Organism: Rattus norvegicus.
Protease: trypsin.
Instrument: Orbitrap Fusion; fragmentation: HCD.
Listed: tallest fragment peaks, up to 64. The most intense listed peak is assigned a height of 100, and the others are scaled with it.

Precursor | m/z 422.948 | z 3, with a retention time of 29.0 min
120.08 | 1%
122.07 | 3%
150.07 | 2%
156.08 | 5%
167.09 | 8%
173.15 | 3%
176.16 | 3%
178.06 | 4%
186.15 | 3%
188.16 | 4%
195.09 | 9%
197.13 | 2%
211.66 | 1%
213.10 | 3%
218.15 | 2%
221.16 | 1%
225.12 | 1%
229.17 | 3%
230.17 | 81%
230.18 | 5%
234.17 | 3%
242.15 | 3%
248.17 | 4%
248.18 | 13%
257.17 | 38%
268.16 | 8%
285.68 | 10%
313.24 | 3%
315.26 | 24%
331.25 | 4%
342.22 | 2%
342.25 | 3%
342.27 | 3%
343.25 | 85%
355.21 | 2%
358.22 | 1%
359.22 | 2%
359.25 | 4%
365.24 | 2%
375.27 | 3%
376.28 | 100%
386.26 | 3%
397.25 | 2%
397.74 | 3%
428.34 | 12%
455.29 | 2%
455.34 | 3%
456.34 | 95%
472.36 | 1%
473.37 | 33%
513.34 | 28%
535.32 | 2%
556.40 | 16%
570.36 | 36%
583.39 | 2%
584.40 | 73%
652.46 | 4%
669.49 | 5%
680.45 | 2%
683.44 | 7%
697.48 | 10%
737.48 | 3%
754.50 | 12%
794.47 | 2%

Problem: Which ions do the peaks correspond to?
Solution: 376.28: y1; 513.34: y2; 257.17: y2 2+; 570.36: y3; 285.68: y3 2+; 683.44: y4; 342.22: y4 2+; 343.25: b1; 456.34: b2; 584.40: b3; 697.48: b4; 754.50: b5; 359.25: y1-NH3; 794.47: y5-NH3; 397.74: y5-NH3 2+; 680.45: b4-NH3; 737.48: b5-NH3; 315.26: a1; 428.34: a2; 556.40: a3; 669.49: a4; 167.09: int(GH-CO); 195.09: int(GH); 242.15: int(LQ); 230.17: whole tag

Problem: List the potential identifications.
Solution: (tmt)-LLQLGHK(tmt)
Confidence: confident

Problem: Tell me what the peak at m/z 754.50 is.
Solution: You are looking at b5 at m/z 754.50, which corresponds to the first 5 residues (LLQLG), charge 1+.

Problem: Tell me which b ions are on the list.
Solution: b1, b2, b3, b4 and b5.

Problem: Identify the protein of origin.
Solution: PH domain leucine-rich repeat protein phosphatase 1 (Phlpp1, Q9WTR8), residues 208 to 214; it is shared, with other genes numbering 1.

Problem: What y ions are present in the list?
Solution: y1, y2, y3 and y4.